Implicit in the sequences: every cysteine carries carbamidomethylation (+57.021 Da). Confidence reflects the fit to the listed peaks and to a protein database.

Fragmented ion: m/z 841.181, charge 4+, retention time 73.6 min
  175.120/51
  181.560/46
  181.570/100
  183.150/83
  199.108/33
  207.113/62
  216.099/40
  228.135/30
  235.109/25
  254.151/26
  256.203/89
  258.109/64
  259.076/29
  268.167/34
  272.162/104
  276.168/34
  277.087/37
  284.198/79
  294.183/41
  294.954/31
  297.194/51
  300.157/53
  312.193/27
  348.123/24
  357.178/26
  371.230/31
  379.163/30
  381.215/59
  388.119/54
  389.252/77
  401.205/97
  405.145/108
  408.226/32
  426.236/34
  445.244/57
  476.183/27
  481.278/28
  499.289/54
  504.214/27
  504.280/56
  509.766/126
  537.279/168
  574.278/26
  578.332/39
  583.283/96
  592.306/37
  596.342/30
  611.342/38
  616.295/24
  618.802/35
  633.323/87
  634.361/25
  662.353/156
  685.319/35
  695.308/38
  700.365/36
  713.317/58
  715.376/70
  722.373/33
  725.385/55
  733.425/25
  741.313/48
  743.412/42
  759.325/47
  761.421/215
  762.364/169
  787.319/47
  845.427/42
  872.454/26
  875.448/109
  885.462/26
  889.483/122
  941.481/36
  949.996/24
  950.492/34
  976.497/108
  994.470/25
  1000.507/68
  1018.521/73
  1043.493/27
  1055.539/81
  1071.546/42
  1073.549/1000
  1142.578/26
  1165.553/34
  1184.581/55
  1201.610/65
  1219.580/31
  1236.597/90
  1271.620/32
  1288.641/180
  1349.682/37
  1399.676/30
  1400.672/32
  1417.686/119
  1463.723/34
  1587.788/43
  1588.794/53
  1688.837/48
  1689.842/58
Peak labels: 175.12 [y1], 199.11 [int PT], 216.10 [int SQ], 228.14 [int VQ], 254.15 [int TK(+42.01)-H2O], 256.20 [a2], 258.11 [int QE], 259.08 [int EM(+15.99)-H2O], 268.17 [int GPI], 272.16 [int TK(+42.01)], 276.17 [y2], 277.09 [int EM(+15.99)], 284.20 [b2], 294.18 [int PIT-H2O], 300.16 [int K(+42.01)E], 312.19 [int PIT], 348.12 [int EM(+15.99)A], 357.18 [int VQE], 371.23 [b3], 379.16 [int SQY], 381.22 [b6++], 389.25 [y3], 401.21 [int TK(+42.01)E], 405.15 [int QEM(+15.99)], 445.24 [b7++], 476.18 [int QEM(+15.99)A], 481.28 [b4-H2O], 499.29 [b4], 504.21 [int VQEM(+15.99)], 504.28 [y4], 509.77 [b8++], 537.28 [y9++], 574.28 [b9-H2O++], 583.28 [b9++], 592.31 [y10-H2O++], 611.34 [int PITK(+42.01)E], 616.30 [y5-NH3], 618.80 [b10++], 633.32 [y5], 634.36 [a5], 662.35 [b5], 733.43 [a6], 743.41 [b6-H2O], 761.42 [b6], 762.36 [y6], 872.45 [b7-NH3], 875.45 [y7], 889.48 [b7], 941.48 [y16-NH3++], 950.00 [y16++], 950.49 [y16++ M+1], 976.50 [y8], 1000.51 [b8-H2O], 1018.52 [b8], 1055.54 [y9-H2O], 1073.55 [y9], 1165.55 [b9], 1184.58 [y10-NH3], 1201.61 [y10], 1219.58 [b10-NH3], 1236.60 [b10], 1271.62 [y11-NH3], 1288.64 [y11], 1349.68 [b11], 1399.68 [y12-H2O], 1400.67 [y12-H2O M+1], 1417.69 [y12], 1463.72 [b13], 1587.79 [y13], 1588.79 [y13 M+1], 1688.84 [y14], 1689.84 [y14 M+1]
Suggested sequence: K(+42.01)LSQYVQEM(+15.99)ALGGPITK(+42.01)ESQPTIEEDLTR (low, 50%) / (+42.01)-KLSQYVQEM(+15.99)ALGGPITK(+42.01)ESQPTIEEDLTR (very low, 30%) / another sequence or form (very low, 20%)
The site of the modification is ambiguous.
Neutral mass: 3360.695 Da

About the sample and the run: Species of origin: Saccharomyces cerevisiae. Sample conditions: material: cells; medium: medium lacking leucine and uracil. The sample was digested using trypsin. Spectra from Orbitrap Eclipse, fragmentation method HCD.